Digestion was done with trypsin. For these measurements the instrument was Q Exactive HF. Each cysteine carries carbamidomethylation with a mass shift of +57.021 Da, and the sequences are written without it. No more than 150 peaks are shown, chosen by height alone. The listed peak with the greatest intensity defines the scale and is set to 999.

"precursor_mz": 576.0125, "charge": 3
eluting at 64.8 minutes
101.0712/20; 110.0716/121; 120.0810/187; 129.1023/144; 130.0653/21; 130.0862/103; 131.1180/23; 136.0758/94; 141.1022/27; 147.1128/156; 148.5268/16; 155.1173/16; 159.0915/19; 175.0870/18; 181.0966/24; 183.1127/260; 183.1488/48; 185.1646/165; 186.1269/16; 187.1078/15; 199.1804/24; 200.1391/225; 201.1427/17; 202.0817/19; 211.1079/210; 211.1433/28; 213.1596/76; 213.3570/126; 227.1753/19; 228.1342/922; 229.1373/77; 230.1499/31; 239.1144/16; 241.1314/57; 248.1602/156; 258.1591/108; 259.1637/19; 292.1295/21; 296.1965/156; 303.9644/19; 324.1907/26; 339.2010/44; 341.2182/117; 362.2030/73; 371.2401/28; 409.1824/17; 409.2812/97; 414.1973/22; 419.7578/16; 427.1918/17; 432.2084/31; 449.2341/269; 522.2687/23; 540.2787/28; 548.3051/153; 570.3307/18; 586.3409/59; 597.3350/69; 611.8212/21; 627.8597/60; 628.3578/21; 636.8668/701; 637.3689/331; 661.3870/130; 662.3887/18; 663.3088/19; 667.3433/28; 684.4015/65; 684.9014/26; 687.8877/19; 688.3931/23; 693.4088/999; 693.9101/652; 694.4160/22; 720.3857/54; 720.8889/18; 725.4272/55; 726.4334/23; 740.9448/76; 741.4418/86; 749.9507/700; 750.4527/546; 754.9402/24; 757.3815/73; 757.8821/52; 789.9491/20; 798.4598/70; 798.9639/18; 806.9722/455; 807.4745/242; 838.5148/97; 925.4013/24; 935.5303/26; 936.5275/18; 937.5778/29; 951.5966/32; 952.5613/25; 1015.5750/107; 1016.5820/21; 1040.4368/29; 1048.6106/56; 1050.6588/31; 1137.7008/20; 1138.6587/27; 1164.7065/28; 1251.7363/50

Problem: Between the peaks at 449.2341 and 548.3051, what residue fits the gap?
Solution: That is a gap of 99.0710, so it matches valine (V) (residue mass 99.0684).

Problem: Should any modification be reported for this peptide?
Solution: Nope.

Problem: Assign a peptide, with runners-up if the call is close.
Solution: LNILTRPSGILVSNTK (0.99)

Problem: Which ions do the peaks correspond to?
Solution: 129.10 y1-18, 130.09 y1-17, 147.11 y1, 185.16 internal LV-28, 187.11 internal VS, 199.18 internal IL-28, 200.14 a2, 201.14 a2 iso1, 202.08 internal SN, 211.11 b2-17, 213.16 internal LV, 227.18 internal IL, 228.13 b2, 229.14 b2 iso1, 230.15 y2-18, 248.16 y2, 324.19 b3-17, 341.22 b3, 362.20 y3, 371.24 internal LTR, 432.21 y4-17, 449.23 y4, 548.31 y5, 570.33 p-17^3, 586.34 y11^2, 627.86 y12-18^2, 628.36 y12-18^2 iso1, 636.87 y12^2, 637.37 y12^2 iso1, 661.39 y6, 662.39 y6 iso1, 684.40 y13-18^2, 684.90 y13-18^2 iso1, 693.41 y13^2, 693.91 y13^2 iso1, 694.42 y13^2 iso2, 740.94 y14-18^2, 741.44 y14-17^2, 749.95 y14^2, 750.45 y14^2 iso1, 798.46 y15-17^2, 798.96 y15-17^2 iso1, 806.97 y15^2, 807.47 y15^2 iso1, 935.53 b9-17, 936.53 b9-17 iso1, 952.56 b9, 1015.58 y10, 1016.58 y10 iso1, 1048.61 b10-17
Further peaks fit a co-eluting peptide: HTTSIFDDFSHYEK [z=3] - 239.11 b2, 427.19 b4, 540.28 b5, 663.31 y5, 925.40 y7, 1040.44 y8